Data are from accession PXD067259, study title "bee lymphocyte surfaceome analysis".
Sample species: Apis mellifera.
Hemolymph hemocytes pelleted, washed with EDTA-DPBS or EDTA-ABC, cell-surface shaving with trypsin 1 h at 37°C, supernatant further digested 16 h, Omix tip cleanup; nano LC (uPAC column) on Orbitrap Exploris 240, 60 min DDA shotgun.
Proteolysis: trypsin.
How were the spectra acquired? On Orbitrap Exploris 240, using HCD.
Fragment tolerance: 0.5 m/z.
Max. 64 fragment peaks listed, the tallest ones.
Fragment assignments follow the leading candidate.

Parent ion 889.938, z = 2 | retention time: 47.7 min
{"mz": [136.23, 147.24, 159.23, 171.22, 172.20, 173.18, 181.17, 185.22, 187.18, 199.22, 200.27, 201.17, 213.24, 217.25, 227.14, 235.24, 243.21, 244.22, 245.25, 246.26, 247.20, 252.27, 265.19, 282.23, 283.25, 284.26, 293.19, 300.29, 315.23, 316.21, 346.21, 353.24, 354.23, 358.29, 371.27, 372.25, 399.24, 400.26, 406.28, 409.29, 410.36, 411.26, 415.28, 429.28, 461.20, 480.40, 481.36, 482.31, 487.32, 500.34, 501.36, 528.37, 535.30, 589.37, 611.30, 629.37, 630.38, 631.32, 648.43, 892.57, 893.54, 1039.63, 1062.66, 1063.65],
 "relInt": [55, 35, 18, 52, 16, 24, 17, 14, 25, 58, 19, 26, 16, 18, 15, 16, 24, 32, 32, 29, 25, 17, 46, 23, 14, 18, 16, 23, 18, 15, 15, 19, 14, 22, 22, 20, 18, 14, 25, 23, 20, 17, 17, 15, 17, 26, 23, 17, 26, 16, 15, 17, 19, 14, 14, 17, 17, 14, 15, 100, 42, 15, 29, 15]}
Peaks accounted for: y1 +K 147.24 | y2 +V 246.26 | y3 +Y 409.29 | y4 +A 480.40 | b2 +TP 199.22 | b3 +T 300.29 | b4 +A 371.27 | b5 +E 500.34 | b6 +E 629.37 | b2-H2O 181.17 | b3-H2O 282.23 | b4-H2O 353.24 | b6-H2O 611.30 | b10-H2O 1039.63 | a2 171.22 | imm. Y 136.23
Peptide call: TPTAEELDAELEAYVK
Conf.: 99%
Modifications: none; Theoretical neutral mass: 1777.8622 Da; Explained intensity: 30%; Bonds covered: 9 of 15; Source protein: THO complex subunit 4 (LOC725396, A0A7M7LKK4)